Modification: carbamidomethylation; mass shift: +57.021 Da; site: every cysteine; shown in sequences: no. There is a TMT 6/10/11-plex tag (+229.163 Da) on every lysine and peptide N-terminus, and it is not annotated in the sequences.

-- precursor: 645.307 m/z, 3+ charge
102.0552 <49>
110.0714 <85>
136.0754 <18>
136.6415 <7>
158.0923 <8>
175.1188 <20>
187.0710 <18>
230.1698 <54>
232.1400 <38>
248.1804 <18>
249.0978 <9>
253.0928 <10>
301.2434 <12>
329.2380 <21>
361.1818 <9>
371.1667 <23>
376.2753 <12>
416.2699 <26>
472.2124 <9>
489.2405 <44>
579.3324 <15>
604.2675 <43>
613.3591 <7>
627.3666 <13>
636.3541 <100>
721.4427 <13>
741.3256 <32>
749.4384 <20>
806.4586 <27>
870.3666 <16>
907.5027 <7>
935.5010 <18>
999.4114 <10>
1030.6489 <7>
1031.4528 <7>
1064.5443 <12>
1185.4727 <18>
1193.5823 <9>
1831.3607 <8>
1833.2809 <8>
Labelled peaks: 175.12 [y1 +R], 232.14 [y2 +G], 361.18 [y3 +E], 489.24 [y4 +Q], 604.27 [y5 +D], 741.33 [y6 +H], 371.17 [y6^2], 870.37 [y7 +E], 999.41 [y8 +E], 1185.47 [y10 +GE], 329.24 [b1 +V], 416.27 [b2 +S], 579.33 [b3 +Y], 636.35 [b4 +G], 749.44 [b5 +I], 806.46 [b6 +G], 935.50 [b7 +E], 1064.54 [b8 +E], 1193.58 [b9 +E], 158.09 [y1-17], 472.21 [y4-17], 301.24 [a1], 721.44 [a5], 907.50 [a7], 187.07 [int(GE)], 253.09 [int(HD)], 102.06 [imm(E)], 110.07 [imm(H)], 136.08 [imm(Y)], 230.17 [tag ion]
Suggested sequence: VSYGIGEEEHDQEGR - 99%
Formula: C78[13C]4H125N22[15N]O31; Source protein: DNA repair nuclease/redox regulator APEX1 (Apex1, P28352); Residues: 141-155; Species: Mus musculus; Measured neutral mass: 1932.899 Da; Stretches of unproven order: none

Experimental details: The sample was prepared from Mus musculus. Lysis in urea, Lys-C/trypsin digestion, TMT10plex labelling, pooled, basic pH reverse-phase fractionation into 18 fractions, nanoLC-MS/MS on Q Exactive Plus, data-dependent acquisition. Sample details: material: primary lung fibroblasts; tmt channels: control, hypoosmotic, hyperosmotic, low temperature, high temperature (duplicates) mixed in one run. Digest: trypsin. Fragmentation | HCD.